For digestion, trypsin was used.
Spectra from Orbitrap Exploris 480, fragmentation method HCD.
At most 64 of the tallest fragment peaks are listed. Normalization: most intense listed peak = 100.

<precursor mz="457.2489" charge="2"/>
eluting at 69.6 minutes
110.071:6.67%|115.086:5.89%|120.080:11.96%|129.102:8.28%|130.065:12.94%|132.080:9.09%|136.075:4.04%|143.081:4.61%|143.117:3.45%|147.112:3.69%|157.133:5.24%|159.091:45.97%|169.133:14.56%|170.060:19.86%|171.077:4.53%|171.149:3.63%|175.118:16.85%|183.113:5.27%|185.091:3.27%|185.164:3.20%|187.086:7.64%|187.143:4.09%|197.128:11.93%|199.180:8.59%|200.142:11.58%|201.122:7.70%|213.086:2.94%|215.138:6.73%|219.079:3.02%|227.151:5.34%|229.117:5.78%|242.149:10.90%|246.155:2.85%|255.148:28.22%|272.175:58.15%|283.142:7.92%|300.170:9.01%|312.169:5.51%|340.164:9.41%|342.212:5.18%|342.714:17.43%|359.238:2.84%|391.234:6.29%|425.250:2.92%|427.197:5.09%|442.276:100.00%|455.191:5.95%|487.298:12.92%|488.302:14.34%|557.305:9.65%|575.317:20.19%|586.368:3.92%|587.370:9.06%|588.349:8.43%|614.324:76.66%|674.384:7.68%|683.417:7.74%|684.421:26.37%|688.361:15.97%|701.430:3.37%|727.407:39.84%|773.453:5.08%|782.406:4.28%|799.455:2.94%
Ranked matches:
#1 WLGDPVAR [toss-up, 50%]
#2 WIGDPVAR [toss-up, 50%]
Fragment matches (first sequence): 175.118 y1 +R, 246.155 y2 +A, 442.276 y4 +PV, 557.305 y5 +D, 614.324 y6 +G, 727.407 y7 +L, 300.170 b2 +WL, 425.250 y4-NH3, 272.175 a2, 169.133 int. PV-CO, 185.091 int. DP-CO, 197.128 int. PV, 213.086 int. DP, 159.091 immonium W
Another precursor seems to contribute: LDPVQALR (2+, m/z 456.27): 229.117 b2, 359.238 y3, 487.298 y4, 586.368 y5, 683.417 y6